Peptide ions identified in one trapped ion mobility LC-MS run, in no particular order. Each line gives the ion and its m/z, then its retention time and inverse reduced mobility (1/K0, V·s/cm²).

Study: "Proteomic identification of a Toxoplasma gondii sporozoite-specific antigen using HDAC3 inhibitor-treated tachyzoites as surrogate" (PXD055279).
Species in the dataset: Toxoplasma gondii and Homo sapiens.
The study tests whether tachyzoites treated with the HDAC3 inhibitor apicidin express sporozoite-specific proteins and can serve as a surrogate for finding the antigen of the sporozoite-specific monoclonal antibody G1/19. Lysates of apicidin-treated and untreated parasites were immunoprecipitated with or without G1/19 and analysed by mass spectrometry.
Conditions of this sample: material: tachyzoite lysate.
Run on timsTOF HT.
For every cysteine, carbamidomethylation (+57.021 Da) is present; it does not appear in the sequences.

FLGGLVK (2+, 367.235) RT 10.0 min; 1/K0 = 0.741
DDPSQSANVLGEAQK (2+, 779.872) RT 6.5 min; 1/K0 = 1.018
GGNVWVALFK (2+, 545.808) RT 15.8 min; 1/K0 = 0.889
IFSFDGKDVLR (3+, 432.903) RT 11.4 min; 1/K0 = 0.755
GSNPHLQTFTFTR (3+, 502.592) RT 8.3 min; 1/K0 = 0.804
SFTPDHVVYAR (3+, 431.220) RT 6.3 min; 1/K0 = 0.784
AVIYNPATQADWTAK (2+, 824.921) RT 10.5 min; 1/K0 = 1.072
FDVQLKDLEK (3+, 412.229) RT 9.8 min; 1/K0 = 0.749
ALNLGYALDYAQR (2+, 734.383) RT 13.5 min; 1/K0 = 1.034
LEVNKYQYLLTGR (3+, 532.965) RT 10.9 min; 1/K0 = 0.829
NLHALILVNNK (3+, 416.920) RT 8.5 min; 1/K0 = 0.756
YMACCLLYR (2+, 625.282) RT 10.1 min; 1/K0 = 0.951
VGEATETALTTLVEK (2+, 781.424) RT 12.3 min; 1/K0 = 1.052
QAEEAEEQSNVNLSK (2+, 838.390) RT 3.9 min; 1/K0 = 1.047
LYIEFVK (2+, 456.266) RT 11.8 min; 1/K0 = 0.819
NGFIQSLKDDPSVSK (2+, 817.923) RT 8.2 min; 1/K0 = 1.096
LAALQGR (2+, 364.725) RT 3.5 min; 1/K0 = 0.750
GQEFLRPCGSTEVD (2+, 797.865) RT 7.8 min; 1/K0 = 1.025
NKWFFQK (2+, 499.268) RT 8.3 min; 1/K0 = 0.850
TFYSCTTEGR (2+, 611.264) RT 4.4 min; 1/K0 = 0.924
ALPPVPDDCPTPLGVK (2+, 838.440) RT 11.2 min; 1/K0 = 1.090
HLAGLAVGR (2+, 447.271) RT 4.5 min; 1/K0 = 0.825
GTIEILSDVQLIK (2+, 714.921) RT 16.3 min; 1/K0 = 1.047
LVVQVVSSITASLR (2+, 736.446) RT 19.3 min; 1/K0 = 1.114
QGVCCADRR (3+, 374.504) RT 1.4 min; 1/K0 = 0.704
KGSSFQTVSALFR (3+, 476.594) RT 11.2 min; 1/K0 = 0.808
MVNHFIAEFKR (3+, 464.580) RT 7.3 min; 1/K0 = 0.758
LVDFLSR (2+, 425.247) RT 10.8 min; 1/K0 = 0.801